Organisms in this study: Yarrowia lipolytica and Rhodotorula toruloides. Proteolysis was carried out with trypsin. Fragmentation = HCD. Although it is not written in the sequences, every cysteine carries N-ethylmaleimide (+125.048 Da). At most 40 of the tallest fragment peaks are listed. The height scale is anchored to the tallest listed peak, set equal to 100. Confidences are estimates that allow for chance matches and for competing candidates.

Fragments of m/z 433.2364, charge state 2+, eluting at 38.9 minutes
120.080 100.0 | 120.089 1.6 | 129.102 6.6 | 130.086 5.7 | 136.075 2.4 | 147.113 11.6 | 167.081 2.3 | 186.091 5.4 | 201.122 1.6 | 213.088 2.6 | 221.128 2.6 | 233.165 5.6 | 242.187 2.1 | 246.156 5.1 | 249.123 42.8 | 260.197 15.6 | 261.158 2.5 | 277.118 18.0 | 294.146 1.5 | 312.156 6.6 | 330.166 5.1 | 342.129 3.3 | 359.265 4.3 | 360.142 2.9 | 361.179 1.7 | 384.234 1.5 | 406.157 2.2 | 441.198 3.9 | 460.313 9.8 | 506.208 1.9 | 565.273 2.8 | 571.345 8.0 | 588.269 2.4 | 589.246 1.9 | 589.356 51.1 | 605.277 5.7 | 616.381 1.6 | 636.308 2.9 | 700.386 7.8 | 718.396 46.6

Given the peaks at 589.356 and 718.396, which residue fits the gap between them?
Here the gap is 129.040, a match for glutamate (E) with its residue mass of 129.043.

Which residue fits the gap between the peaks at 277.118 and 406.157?
Gap of 129.039 observed, consistent with residue mass 129.043 for glutamate (E).

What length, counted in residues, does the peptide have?
Residue count: 7.

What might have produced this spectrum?
  FEETVLK: 0.99

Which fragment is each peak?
[(120.080, "imm(F)"), (129.102, "y1-H2O"), (130.086, "y1-NH3"), (147.113, "y1"), (201.122, "internal TV"), (242.187, "y2-H2O"), (249.123, "a2"), (260.197, "y2"), (277.118, "b2"), (312.156, "internal ETV-H2O"), (330.166, "internal ETV"), (342.129, "internal EET-H2O"), (359.265, "y3"), (360.142, "internal EET"), (406.157, "b3"), (460.313, "y4"), (571.345, "y5-H2O"), (588.269, "b5-H2O"), (589.356, "y5"), (700.386, "y6-H2O"), (718.396, "y6")]